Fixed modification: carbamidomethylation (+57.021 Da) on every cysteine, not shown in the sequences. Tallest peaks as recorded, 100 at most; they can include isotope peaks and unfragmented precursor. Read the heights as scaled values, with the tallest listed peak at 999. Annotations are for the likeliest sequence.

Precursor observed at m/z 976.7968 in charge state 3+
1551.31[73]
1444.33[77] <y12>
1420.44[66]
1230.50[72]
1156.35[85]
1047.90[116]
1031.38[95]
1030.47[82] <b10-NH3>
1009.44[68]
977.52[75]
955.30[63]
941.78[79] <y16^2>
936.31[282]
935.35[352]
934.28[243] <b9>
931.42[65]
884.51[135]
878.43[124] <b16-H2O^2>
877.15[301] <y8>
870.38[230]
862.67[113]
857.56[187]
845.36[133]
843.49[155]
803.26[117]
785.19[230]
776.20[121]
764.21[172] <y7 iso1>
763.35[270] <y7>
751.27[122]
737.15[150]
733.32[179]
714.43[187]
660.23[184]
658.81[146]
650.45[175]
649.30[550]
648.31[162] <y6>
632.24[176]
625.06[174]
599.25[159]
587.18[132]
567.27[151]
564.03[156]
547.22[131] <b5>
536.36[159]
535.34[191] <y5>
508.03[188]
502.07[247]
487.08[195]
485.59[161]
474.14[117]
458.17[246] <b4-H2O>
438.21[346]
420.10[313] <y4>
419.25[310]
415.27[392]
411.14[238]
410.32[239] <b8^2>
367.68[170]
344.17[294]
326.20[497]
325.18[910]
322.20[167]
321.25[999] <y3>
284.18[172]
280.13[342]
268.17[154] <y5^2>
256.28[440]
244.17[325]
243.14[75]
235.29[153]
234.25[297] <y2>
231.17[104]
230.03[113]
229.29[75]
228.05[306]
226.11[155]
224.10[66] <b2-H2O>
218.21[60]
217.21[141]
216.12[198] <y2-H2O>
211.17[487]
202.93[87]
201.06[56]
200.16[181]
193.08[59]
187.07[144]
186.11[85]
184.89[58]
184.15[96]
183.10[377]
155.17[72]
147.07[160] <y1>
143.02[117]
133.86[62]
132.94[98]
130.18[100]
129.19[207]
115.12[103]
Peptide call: KLM[+15.9949]SANASDLPLNIECFMNDLDVSSK
Match confidence: 0.98
Other contenders: -
Monoisotopic mass: 2927.3715 Da | Precursor mass error: -1.0 ppm | Explained intensity: 23% | Cleavages seen: 13 of 25 | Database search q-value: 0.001 | Observed mass: 2927.369 Da | Order taken from the database: K1-A5, N6-S8, P11-I14, E15-M18

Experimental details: Cell lysates digested, fractionated, analysed by LC-MS/MS on an Orbitrap Fusion Lumos. Digestion: trypsin. Run on Orbitrap Fusion Lumos. Expect fragment mass errors of up to 0.5 m/z.